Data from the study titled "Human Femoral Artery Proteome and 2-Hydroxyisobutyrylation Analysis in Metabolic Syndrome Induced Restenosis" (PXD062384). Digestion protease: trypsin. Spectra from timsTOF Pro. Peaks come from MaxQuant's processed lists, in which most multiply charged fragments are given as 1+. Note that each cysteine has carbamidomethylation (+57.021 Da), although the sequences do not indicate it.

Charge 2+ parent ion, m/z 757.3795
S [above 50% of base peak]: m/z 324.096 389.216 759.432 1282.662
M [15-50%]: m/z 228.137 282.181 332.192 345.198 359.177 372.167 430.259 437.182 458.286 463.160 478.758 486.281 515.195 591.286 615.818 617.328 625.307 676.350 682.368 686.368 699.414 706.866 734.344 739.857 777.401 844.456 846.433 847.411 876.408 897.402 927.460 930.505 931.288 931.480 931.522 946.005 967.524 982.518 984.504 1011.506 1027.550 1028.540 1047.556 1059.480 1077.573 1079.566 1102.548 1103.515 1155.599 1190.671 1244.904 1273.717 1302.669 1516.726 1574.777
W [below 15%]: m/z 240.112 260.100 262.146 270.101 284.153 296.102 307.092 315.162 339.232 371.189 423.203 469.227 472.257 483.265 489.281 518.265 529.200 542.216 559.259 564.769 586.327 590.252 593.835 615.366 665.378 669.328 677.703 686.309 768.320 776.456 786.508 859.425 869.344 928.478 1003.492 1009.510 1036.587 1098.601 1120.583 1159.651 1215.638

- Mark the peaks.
  y3 +ANK	332.192
y7	759.432
y9 +GN	930.505
y10 +F	1077.573
y11 +L	1190.671
b2 +YC	324.096
b3 +L	437.182
b7	869.344
y3-NH3	315.162
a2	296.102

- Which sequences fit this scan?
  YCLFGNNVTLANK
Conf.: almost certain